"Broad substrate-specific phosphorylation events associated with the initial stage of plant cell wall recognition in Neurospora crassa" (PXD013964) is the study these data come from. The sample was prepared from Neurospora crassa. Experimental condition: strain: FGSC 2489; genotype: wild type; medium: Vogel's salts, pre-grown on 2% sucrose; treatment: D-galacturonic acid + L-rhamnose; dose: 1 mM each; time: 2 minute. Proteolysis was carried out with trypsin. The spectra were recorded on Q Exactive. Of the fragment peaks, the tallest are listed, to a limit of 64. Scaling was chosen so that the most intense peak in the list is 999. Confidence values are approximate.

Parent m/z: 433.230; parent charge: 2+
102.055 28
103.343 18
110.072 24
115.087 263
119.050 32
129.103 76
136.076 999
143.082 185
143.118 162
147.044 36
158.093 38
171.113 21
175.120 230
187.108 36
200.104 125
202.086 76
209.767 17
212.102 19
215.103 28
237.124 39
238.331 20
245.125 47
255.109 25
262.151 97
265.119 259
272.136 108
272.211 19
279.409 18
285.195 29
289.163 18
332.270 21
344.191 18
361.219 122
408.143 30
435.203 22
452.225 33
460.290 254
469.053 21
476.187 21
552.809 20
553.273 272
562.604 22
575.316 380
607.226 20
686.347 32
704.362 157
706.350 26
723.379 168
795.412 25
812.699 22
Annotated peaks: 175.120 = y1, 289.163 = y2, 452.225 = y3, 553.273 = y4, 723.379 = y6, 143.082 = b2, 200.104 = b3, 158.093 = y1-17, 272.136 = y2-17, 435.203 = y3-17, 706.350 = y6-17, 115.087 = a2, 143.118 = int GI-28, 171.113 = int GI, 237.124 = int TY-28, 265.119 = int TY, 136.076 = imm. Y
Top candidate: AAGITYNR
Confidence in the match: 99%
Elemental formula: C37H60N12O12 | Backbone bonds with an ion: 6 of 7 | Protein: Mitochondrial ATP synthase epsilon chain domain-containing protein (NCU03558, Q1K4W1) | Position in protein: 7-14 | Observed mass: 864.445 Da